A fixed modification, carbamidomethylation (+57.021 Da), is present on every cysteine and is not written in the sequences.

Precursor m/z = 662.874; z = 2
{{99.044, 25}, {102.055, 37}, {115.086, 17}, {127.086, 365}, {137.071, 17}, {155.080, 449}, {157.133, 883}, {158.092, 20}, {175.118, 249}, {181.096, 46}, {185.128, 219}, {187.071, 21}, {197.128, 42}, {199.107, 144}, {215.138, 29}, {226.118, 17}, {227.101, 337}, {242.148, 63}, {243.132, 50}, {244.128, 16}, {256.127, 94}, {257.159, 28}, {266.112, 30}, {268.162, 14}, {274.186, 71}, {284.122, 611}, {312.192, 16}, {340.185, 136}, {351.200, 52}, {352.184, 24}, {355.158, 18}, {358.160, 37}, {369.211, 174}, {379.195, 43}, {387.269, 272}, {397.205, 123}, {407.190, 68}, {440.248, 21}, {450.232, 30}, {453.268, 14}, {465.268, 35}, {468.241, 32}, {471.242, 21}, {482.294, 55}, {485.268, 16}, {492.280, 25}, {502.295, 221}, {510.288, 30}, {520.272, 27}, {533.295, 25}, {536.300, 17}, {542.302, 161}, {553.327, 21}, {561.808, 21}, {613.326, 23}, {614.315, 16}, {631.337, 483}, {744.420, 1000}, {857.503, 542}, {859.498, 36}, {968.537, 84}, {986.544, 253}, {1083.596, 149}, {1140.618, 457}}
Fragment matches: {"102.055": "imm. E", "127.086": "internal GP-CO", "155.080": "internal GP", "157.133": "a2", "158.092": "y1-NH3", "175.118": "y1", "185.128": "b2", "199.107": "internal PE-CO", "215.138": "internal EI-CO", "227.101": "internal PE", "242.148": "b3", "243.132": "internal EI", "257.159": "y2-NH3", "266.112": "internal GPE-H2O", "268.162": "internal IGP", "274.186": "y2", "284.122": "internal GPE", "340.185": "internal PEI", "358.160": "internal LED", "387.269": "y3", "397.205": "internal IGPE", "440.248": "a5", "450.232": "b5-H2O", "453.268": "internal PEIL", "468.241": "b5", "471.242": "internal ILED", "485.268": "y4-NH3", "502.295": "y4", "533.295": "y9-H2O 2+", "542.302": "y9 2+", "561.808": "y10-H2O 2+", "613.326": "y5-H2O", "614.315": "y5-NH3", "631.337": "y5", "744.420": "y6", "857.503": "y7", "968.537": "y8-H2O", "986.544": "y8", "1083.596": "y9", "1140.618": "y10"}
Candidate peptides:
- AIGPEILEDLVR (prob. 99%)
PTMs: none
Theoretical neutral mass: 1323.7398 Da
Explained intensity: 89%
Backbone bonds with an ion: 10 of 11
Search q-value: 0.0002
Taxon: Nitrospira moscoviensis
Neutral mass: 1323.733 Da
Order not shown by the fragments: A1-I2

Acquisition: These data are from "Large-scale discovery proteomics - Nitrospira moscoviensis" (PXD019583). Sample organism: Nitrospira moscoviensis. Sample details: run type: fraction series; strain: M-1; genome: NZ_CP011801.1; material: cells; medium: NOB mineral salts medium with nitrite; setting: membrane bioreactor, steady state; extract: soluble protein fraction, high pH reversed-phase fractionated; fraction: high pH fraction 5. Cleaved with trypsin. The measurements were made on Q Exactive.